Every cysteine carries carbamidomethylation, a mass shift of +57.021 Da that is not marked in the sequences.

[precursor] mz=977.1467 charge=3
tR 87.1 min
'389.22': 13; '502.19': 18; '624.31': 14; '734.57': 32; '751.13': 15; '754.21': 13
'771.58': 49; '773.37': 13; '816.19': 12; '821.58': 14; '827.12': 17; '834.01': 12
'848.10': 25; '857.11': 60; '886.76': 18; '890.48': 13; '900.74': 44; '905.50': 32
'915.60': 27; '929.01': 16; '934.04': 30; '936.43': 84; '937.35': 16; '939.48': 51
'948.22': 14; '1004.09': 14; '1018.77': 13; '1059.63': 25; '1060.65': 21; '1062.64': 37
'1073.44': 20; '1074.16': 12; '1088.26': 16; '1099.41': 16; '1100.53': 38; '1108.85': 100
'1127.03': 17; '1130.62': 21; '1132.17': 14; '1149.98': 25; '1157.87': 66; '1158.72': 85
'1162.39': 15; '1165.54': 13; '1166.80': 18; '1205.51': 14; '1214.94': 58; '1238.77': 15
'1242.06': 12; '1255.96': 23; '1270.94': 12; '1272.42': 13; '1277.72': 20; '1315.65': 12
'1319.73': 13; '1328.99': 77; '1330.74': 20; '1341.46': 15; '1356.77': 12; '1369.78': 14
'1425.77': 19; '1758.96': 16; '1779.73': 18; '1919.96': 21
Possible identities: {"ICDLLVANNHFAHFFAPQNLTNMNK": "almost certain, 99%"}
Modifications: only the fixed ones | Chemical formula: C131H197N37O36S2 | Matched intensity: 43% | Cleavages seen: 12 of 24 | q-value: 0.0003 | Protein match: Inter-alpha-trypsin inhibitor heavy chain H1 (ITIH1, P19827) | Protein positions: 267-291 | Measured neutral mass: 2928.418 Da
Fragment annotation:
'389.22': 13 b3; '502.19': 18 b4; '624.31': 14 unknown; '734.57': 32 unknown; '751.13': 15 unknown; '754.21': 13 unknown
'771.58': 49 unknown; '773.37': 13 unknown; '816.19': 12 unknown; '821.58': 14 unknown; '827.12': 17 b14(2+); '834.01': 12 unknown
'848.10': 25 y22(3+); '857.11': 60 unknown; '886.76': 18 unknown; '890.48': 13 y15(2+); '900.74': 44 b15(2+); '905.50': 32 unknown
'915.60': 27 unknown; '929.01': 16 unknown; '934.04': 30 unknown; '936.43': 84 b16(2+); '937.35': 16 unknown; '939.48': 51 y24(3+)
'948.22': 14 unknown; '1004.09': 14 unknown; '1018.77': 13 unknown; '1059.63': 25 y9; '1060.65': 21 y9 M+1; '1062.64': 37 unknown
'1073.44': 20 y18(2+); '1074.16': 12 unknown; '1088.26': 16 unknown; '1099.41': 16 unknown; '1100.53': 38 unknown; '1108.85': 100 y19(2+)
'1127.03': 17 unknown; '1130.62': 21 y10; '1132.17': 14 unknown; '1149.98': 25 unknown; '1157.87': 66 y20(2+); '1158.72': 85 unknown
'1162.39': 15 b20(2+); '1165.54': 13 unknown; '1166.80': 18 unknown; '1205.51': 14 unknown; '1214.94': 58 y21(2+); '1238.77': 15 unknown
'1242.06': 12 unknown; '1255.96': 23 unknown; '1270.94': 12 unknown; '1272.42': 13 unknown; '1277.72': 20 y11; '1315.65': 12 unknown
'1319.73': 13 y23-H2O(2+); '1328.99': 77 y23(2+); '1330.74': 20 unknown; '1341.46': 15 unknown; '1356.77': 12 unknown; '1369.78': 14 unknown
'1425.77': 19 unknown; '1758.96': 16 unknown; '1779.73': 18 unknown; '1919.96': 21 unknown

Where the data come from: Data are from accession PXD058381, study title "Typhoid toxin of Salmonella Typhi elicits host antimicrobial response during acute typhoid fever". Material from Homo sapiens was analysed. Sample conditions: material: blood plasma, immunodepleted of 14 abundant proteins. The protease used was trypsin. The peptide ions were fragmented by CID; the mass spectrometer was LTQ Orbitrap Elite. The fragment scans are low resolution (about ±0.5 m/z).